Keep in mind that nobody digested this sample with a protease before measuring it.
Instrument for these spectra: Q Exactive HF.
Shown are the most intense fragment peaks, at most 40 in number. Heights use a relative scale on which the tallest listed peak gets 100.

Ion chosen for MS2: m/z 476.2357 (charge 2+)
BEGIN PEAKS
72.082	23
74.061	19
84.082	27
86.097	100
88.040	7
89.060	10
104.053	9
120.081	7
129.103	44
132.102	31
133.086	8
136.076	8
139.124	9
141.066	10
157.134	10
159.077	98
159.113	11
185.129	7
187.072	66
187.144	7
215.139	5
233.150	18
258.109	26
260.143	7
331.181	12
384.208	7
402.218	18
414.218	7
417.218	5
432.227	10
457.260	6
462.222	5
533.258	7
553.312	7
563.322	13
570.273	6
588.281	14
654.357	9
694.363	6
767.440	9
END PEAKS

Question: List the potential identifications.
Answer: DAAMKAMTI (confidence 99%)

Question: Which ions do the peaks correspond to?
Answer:
74.061  Imm-T
84.082  Imm-K-NH3
86.097  Imm-L/I
88.040  a1
104.053  Imm-M
132.102  y1
159.077  a2
187.072  b2
215.139  y2-H2O
233.150  y2
258.109  b3
260.143  int. MK
331.181  int. AMK
402.218  int. AAMK
417.218  y4-H2O
432.227  int. KAMT
462.222  int. MKAM
563.322  y5
570.273  b6-H2O
588.281  b6
694.363  y6

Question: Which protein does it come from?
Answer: Double-stranded RNA-specific adenosine deaminase (ADAR, P55265), residues 560 to 568.

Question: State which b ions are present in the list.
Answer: b2, b3 and b6.